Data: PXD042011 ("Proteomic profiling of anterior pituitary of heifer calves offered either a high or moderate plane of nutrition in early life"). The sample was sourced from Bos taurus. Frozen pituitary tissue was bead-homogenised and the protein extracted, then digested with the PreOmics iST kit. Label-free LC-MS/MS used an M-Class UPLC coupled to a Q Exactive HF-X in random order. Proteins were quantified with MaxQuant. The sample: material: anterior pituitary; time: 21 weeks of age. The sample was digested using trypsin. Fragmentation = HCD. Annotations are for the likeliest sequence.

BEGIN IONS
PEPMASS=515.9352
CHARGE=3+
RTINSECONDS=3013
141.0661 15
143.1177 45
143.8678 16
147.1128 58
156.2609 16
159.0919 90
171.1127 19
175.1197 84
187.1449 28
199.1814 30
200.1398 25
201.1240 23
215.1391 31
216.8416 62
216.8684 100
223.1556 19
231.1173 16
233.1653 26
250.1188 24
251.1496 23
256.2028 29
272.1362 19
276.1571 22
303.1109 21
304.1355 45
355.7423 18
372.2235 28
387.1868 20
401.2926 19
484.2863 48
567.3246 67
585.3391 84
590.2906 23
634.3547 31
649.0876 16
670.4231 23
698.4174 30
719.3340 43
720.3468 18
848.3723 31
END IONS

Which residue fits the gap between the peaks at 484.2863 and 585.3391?
Peak-to-peak difference 101.0528; matches threonine (T), residue mass 101.0477.

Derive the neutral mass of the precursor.
M = (m/z − 1.00728) × 3 = 1544.784 Da.

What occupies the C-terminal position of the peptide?
Residue: lysine (K).

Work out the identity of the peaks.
{"147.11": "y1", "276.16": "y2", "590.29": "y4", "719.33": "y5", "848.37": "y6", "272.14": "b2", "484.29": "b4", "585.34": "b5", "698.42": "b6", "387.19": "y3-NH3", "567.32": "b5-H2O", "670.42": "a6", "159.09": "imm(W)"}

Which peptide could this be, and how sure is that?
DRVLTLEEWQEK [99%]

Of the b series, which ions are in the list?
b2, b4, b5 and b6.

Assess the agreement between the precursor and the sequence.
The theoretical value, m/z 515.9351, yields a relative error of +0.2 ppm.

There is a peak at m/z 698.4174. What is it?
m/z 698.4174 is assigned as b6, that is, the first 6 residues (DRVLTL), charge 1+.

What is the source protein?
Thiopurine S-methyltransferase (TPMT, Q17QQ2), residues 21 to 32.